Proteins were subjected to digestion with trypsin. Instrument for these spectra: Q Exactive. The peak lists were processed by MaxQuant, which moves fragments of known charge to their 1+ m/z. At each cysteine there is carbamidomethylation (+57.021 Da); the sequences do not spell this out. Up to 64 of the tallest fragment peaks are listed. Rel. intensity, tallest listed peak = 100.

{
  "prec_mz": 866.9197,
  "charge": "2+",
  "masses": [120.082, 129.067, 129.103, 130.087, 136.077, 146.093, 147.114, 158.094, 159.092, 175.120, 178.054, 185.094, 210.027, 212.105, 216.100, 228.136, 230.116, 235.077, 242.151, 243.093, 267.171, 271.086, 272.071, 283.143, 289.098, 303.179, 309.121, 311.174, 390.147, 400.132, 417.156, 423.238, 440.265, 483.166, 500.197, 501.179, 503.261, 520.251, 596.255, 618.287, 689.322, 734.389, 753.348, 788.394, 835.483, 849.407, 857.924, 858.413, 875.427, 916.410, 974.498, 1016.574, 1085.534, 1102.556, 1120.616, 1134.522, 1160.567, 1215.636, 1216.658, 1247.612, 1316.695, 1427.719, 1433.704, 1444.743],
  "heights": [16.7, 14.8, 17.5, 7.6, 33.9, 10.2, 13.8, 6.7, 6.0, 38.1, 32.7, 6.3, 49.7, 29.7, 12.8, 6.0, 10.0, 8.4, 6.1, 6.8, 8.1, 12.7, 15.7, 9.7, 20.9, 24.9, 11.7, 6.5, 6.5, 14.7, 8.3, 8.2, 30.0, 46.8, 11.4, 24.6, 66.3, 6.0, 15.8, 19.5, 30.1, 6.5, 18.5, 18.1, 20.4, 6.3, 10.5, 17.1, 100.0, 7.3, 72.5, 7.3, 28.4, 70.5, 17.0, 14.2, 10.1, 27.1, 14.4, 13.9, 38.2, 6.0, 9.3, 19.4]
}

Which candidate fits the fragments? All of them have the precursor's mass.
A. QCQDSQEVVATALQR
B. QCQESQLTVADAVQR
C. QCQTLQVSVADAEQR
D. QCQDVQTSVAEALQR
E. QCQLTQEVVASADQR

The answer is C, QCQTLQVSVADAEQR. Series b and y, matched ions: 6 for A, 6 for B, 15 for C, 6 for D and 8 for E.

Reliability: almost certain
Annotated peaks: 175.12 = y1, 303.18 = y2, 503.26 = y4, 618.29 = y5, 689.32 = y6, 788.39 = y7, 875.43 = y8, 974.50 = y9, 1102.56 = y10, 1215.64 = y11, 1316.70 = y12, 1444.74 = y13, 289.10 = b2, 417.16 = b3, 858.41 = b7, 158.09 = y1-NH3, 1085.53 = y10-NH3, 1427.72 = y13-NH3, 271.09 = b2-H2O, 272.07 = b2-NH3, 400.13 = b3-NH3, 500.20 = b4-H2O, 501.18 = b4-NH3, 857.92 = p-H2O^2, 212.11 = internal QT-H2O, 228.14 = internal QV, 230.12 = internal QT, 242.15 = internal LQ, 390.15 = internal CQT